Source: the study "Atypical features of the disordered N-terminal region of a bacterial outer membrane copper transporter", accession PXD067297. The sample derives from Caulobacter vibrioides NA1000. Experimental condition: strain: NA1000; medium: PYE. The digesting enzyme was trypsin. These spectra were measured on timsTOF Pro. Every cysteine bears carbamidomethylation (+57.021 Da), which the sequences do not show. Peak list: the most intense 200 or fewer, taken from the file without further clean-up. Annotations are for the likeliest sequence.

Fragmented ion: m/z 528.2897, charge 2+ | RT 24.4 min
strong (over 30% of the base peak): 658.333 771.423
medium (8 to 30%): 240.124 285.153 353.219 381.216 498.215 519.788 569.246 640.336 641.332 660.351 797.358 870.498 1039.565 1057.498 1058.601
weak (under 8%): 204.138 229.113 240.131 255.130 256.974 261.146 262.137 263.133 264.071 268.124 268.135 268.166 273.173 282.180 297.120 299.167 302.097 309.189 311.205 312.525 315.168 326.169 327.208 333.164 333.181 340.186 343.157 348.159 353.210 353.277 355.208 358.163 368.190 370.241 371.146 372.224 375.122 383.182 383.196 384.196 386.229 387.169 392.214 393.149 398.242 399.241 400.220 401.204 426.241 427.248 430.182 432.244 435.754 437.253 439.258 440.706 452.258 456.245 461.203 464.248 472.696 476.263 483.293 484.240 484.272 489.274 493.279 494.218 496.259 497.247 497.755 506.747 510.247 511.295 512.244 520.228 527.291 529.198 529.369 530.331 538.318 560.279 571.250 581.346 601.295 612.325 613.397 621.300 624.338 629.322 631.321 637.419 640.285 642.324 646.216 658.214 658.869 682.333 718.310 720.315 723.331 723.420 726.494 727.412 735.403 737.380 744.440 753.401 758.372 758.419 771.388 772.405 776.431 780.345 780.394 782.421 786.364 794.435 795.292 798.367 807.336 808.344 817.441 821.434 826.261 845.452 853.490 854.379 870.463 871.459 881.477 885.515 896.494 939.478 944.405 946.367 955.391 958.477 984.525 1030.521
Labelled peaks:
| m/z | ion |
|---|---|
| 262.137 | y2 +DK |
| 333.181 | y3 +A |
| 432.244 | y4 +V |
| 658.333 | y6 +EP |
| 771.423 | y7 +L |
| 870.498 | y8 +V |
| 435.754 | y8^2 |
| 984.525 | y9 +N |
| 285.153 | b3 +ANV |
| 398.242 | b4 +L |
| 624.338 | b6 +EP |
| 794.435 | b8 +VA |
| 315.168 | y3-18 |
| 511.295 | y5-18 |
| 640.336 | y6-18 |
| 753.401 | y7-18 |
| 268.135 | b3-17 |
| 381.216 | b4-17 |
| 510.247 | b5-17 |
| 776.431 | b8-18 |
| 268.166 | int(PVA) |
| 326.169 | int(EPV) |
| 340.186 | int(LEP) |
| 456.245 | int(NVLE) |
Proposed sequence: ANVLEPVADK 98%
Modified residues: none; Formula: C46H78N12O16; Calculated mass: 1054.5659 Da; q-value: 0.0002; Source protein: Chemotaxis protein methyltransferase (CCNA_00444, A0A0H3C6W0); Position in protein: 108-117; Species: Caulobacter vibrioides; Neutral mass: 1054.565 Da; Order not fixed by the main ion series: E5-P6, D9-K10
Likely also present: LM[+15.9949]DLACYR, 2+, precursor 529.24. Ions: y3 498.215, y4 569.246, y5 682.333, y6 797.358